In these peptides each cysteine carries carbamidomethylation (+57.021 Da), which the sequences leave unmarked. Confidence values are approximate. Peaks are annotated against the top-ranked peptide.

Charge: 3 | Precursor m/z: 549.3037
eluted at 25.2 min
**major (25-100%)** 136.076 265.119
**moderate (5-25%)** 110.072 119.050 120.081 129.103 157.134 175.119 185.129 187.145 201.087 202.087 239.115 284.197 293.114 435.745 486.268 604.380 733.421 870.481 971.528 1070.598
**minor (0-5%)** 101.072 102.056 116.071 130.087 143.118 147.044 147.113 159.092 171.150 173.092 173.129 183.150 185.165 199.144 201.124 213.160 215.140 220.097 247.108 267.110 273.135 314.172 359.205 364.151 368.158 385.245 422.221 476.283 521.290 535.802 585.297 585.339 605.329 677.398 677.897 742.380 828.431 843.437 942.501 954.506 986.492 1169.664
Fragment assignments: no ion series assigned
Matches: none found

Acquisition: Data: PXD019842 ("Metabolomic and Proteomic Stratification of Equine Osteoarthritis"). Organism of origin: Equus caballus. Conditions of this sample: material: synovial fluid; extract: native (no depletion). The protein sample was treated with trypsin for digestion. Mass spectrometer used: Q Exactive.